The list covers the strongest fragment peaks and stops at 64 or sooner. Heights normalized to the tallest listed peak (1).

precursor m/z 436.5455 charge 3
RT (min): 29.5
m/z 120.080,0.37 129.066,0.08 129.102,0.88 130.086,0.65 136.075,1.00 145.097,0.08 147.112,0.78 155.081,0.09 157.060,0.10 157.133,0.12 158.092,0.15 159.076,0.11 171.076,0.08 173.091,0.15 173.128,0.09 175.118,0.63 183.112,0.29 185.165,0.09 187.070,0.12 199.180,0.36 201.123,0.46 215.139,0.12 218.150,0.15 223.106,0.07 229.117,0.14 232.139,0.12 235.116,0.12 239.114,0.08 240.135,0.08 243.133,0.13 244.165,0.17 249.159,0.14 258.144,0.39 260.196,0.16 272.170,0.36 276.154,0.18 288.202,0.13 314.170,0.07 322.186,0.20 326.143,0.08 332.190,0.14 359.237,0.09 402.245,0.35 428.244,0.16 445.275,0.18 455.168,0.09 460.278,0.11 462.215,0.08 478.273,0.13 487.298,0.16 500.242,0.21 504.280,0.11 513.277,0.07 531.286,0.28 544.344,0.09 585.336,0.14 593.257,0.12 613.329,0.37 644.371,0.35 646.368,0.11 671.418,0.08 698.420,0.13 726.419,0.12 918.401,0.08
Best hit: LIYSTHMADEK (prob. 99%)
Formula: C57H90N14O19S | Theoretical neutral mass: 1306.6227 Da | Bonds covered: 5 of 10 | Observed mass: 1306.615 Da
Explained peaks: 147.112 [y1]; 276.154 [y2]; 462.215 [y4]; 593.257 [y5]; 918.401 [y8]; 129.102 [y1-H2O]; 130.086 [y1-NH3]; 258.144 [y2-H2O]; 199.180 [a2]; 326.143 [internal STH]; 455.168 [internal HMAD]; 136.075 [imm Y]

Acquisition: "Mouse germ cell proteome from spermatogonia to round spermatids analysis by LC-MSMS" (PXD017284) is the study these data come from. The sample was taken from Mus musculus. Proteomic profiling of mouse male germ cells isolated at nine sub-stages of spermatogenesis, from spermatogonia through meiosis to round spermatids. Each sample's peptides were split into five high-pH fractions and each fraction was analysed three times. Lysis in urea/thiourea/SDS buffer, DTT reduction, IAM alkylation, trypsin digestion; high-pH reversed-phase fractionation into five fractions; Ultimate 3000 nanoLC with Q Exactive HF data-dependent MS/MS. The sample: material: male germ cells; fraction: fraction 1. Protease: trypsin. Precursors were fragmented using HCD; instrument: Q Exactive HF.